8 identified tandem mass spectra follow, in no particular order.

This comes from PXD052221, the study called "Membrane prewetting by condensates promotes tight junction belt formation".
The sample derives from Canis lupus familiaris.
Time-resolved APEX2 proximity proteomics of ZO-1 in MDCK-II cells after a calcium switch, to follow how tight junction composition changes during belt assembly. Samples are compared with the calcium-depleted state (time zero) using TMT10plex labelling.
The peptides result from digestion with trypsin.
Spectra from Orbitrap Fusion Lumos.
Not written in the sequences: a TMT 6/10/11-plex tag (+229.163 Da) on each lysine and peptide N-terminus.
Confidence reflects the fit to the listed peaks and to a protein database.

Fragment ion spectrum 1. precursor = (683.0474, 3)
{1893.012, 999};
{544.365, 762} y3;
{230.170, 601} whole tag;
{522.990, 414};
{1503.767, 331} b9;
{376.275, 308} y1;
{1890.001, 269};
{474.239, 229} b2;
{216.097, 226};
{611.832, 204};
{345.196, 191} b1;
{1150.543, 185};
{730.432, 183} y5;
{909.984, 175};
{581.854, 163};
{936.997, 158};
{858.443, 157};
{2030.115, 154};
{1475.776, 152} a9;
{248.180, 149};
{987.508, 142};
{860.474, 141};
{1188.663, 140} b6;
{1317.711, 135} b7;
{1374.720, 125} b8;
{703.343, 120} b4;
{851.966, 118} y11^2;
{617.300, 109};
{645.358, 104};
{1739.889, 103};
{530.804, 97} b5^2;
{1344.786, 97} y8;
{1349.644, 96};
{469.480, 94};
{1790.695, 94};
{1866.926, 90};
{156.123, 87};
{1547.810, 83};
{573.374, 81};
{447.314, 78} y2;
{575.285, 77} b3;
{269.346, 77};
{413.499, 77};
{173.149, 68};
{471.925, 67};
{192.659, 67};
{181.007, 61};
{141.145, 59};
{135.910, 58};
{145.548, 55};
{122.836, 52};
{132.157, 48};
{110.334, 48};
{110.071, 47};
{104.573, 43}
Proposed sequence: DETQKQEGEPAK, 99%

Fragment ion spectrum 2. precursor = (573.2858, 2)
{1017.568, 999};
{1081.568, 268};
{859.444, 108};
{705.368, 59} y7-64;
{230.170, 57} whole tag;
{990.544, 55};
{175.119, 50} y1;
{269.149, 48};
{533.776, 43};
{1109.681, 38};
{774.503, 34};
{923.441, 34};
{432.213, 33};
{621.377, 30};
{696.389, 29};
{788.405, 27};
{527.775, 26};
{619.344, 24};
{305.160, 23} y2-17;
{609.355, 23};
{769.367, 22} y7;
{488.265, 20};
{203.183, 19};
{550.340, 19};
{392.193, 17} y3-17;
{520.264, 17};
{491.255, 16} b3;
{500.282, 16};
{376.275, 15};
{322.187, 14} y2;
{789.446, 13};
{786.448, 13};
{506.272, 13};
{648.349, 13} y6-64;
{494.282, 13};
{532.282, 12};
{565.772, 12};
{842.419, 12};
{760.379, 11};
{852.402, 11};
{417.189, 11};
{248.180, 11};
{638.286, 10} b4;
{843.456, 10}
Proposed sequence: M[Oxidation]GGM[Oxidation]VSFR, 90%

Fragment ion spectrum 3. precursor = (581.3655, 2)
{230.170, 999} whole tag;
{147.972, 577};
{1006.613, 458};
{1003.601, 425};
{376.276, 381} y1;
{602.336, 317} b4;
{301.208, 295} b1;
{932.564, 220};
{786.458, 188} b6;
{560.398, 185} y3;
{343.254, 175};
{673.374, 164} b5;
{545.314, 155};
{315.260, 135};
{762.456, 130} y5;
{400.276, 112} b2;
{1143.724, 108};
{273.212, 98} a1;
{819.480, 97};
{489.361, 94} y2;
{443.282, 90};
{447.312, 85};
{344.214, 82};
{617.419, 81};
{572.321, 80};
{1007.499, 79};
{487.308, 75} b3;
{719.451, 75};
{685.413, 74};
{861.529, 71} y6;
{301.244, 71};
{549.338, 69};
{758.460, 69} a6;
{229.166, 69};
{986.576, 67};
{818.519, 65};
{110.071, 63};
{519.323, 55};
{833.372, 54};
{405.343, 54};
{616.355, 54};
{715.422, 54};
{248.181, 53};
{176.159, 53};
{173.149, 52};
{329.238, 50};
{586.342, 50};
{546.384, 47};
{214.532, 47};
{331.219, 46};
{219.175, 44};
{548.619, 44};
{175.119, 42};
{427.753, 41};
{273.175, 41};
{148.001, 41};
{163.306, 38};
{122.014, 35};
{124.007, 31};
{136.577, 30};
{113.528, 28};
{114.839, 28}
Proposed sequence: AVSDALK, 95%

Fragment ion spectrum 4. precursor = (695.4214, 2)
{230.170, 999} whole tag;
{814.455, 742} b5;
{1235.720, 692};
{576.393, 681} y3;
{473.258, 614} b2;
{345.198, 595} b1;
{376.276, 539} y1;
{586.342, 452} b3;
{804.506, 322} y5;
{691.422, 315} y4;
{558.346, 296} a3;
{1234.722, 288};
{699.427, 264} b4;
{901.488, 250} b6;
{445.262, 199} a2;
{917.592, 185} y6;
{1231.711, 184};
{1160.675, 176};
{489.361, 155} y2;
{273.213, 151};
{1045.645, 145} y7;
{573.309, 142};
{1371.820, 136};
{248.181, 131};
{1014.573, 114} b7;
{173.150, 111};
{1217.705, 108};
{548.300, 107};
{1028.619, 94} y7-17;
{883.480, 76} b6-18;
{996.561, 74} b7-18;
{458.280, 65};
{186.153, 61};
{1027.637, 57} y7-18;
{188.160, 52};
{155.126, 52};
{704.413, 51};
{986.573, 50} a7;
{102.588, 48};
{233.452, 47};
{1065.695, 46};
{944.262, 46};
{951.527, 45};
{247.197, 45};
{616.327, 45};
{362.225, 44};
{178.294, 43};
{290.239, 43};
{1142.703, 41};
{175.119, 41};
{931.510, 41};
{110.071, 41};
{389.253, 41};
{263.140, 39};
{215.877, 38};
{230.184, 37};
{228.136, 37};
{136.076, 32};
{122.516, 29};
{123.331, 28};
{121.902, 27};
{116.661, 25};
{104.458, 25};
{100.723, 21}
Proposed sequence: DQIIDSLK, 99%

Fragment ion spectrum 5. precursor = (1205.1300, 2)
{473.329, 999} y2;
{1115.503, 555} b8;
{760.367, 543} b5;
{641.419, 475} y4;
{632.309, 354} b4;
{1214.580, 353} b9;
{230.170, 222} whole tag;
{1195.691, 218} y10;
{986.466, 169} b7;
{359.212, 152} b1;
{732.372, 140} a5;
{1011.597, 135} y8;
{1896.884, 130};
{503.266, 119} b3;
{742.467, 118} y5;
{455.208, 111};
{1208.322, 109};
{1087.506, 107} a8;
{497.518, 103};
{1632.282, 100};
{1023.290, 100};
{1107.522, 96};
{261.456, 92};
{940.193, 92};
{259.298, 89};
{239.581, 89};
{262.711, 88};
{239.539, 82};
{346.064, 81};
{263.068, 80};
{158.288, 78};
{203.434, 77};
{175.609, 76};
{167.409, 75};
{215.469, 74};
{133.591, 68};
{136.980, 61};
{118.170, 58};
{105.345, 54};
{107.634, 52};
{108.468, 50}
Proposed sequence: EGSEQPEEVPSPATTPAPK, 99%

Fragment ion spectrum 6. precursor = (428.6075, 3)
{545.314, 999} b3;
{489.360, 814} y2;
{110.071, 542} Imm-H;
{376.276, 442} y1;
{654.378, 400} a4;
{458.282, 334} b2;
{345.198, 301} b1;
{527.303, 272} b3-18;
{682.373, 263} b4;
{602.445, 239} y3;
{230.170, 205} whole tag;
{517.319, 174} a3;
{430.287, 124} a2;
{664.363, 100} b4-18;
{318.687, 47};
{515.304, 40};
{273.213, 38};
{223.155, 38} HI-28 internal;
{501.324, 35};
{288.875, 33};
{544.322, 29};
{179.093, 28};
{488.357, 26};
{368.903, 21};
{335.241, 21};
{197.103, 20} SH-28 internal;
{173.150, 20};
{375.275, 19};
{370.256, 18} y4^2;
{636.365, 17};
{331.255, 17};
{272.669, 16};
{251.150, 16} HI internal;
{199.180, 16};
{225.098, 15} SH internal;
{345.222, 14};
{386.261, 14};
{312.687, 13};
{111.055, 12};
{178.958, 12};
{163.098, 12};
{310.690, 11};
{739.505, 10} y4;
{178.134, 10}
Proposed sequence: DLSHILK, 99%

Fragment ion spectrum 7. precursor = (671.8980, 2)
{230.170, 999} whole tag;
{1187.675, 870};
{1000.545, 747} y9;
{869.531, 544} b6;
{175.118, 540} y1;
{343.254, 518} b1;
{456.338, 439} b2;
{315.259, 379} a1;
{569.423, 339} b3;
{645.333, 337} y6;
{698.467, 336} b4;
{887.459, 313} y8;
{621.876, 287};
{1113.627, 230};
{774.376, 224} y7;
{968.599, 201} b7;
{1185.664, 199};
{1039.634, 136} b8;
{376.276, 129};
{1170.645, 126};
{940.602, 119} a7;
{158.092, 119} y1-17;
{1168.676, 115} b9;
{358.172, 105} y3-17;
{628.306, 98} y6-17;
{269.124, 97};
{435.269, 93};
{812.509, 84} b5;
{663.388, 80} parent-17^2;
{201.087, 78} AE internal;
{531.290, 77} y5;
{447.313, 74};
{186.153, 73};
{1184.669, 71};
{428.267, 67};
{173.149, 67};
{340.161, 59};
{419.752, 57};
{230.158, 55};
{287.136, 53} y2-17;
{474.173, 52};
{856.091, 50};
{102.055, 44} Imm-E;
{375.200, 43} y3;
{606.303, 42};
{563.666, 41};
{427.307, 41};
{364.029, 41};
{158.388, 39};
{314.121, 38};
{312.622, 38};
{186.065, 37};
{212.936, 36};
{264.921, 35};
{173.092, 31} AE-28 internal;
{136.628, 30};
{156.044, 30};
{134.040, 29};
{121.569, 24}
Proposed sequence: ILIENGVAER, 99%

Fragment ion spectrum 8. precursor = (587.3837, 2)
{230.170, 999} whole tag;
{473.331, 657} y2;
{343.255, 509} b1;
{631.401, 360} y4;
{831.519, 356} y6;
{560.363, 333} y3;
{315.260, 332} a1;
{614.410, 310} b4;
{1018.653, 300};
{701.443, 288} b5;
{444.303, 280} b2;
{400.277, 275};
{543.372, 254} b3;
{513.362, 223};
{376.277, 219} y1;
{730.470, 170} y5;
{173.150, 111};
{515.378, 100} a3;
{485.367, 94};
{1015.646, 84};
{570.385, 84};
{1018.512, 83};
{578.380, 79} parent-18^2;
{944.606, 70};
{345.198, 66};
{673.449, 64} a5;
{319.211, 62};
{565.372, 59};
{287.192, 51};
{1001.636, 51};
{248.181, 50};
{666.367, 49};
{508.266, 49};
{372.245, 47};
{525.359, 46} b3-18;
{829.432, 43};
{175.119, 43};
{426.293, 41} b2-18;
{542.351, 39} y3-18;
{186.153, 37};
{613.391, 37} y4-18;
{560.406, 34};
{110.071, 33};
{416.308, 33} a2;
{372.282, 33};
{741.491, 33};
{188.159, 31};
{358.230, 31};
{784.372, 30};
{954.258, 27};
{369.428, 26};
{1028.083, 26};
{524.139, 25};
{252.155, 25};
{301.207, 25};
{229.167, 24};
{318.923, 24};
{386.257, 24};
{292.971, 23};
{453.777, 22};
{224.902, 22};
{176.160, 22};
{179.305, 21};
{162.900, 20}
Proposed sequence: LTVASPK, 99%